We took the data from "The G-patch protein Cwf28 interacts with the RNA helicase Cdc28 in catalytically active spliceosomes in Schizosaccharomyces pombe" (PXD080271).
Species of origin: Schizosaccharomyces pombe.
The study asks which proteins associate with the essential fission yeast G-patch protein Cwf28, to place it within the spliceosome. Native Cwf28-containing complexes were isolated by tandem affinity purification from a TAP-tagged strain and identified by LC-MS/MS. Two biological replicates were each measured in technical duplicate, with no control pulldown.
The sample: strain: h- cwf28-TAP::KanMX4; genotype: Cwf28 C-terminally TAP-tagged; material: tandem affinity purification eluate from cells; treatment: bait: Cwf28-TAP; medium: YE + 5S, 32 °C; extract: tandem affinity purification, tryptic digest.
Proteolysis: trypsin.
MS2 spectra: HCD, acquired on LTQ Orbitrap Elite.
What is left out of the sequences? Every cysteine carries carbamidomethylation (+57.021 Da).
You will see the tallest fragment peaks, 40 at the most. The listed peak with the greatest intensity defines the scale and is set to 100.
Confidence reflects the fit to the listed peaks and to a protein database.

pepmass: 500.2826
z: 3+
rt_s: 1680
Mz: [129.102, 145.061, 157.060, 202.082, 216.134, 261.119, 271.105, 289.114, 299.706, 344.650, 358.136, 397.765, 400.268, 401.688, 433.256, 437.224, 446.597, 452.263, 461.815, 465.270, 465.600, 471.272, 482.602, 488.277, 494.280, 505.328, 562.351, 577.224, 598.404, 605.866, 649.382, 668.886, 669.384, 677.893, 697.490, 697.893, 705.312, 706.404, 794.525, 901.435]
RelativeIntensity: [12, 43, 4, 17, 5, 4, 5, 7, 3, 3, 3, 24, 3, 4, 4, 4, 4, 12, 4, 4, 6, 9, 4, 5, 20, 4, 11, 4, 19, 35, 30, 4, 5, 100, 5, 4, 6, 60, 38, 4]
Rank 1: SGGSSNSKPVVVRPK
How sure: 0.99
Mods: none
Formula: C63H111N21O21
Calculated mass: 1497.8263 Da
Share of listed intensity explained: 94%
Bonds covered: 11 of 14
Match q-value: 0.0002
Protein match: Peptidylprolyl isomerase cyp7 (cyp7, O42941)
Location: 312-326
Precursor neutral mass: 1497.826 Da
Stretches of unproven order: R13-K15
Labelled peaks: y1-H2O (129.102); b2 (145.061); b3 (202.082); int(SK) (216.134); a4 (261.119); b4-H2O (271.105); b4 (289.114); y5^2 (299.706); b8-NH3^2 (344.650); b5-H2O (358.136); y7^2 (397.765); y3 (400.268); b9^2 (401.688); y12^3 (433.256); y13^3 (452.263); y8^2 (461.815); y14^3 (471.272); precursor-H2O^3 (494.280); y9^2 (505.328); y10^2 (562.351); b7 (577.224); y5 (598.404); y11^2 (605.866); y12^2 (649.382); y13-H2O^2 (668.886); y13-NH3^2 (669.384); y13^2 (677.893); y14-NH3^2 (697.893); b8 (705.312); y14^2 (706.404); y7 (794.525); b10 (901.435)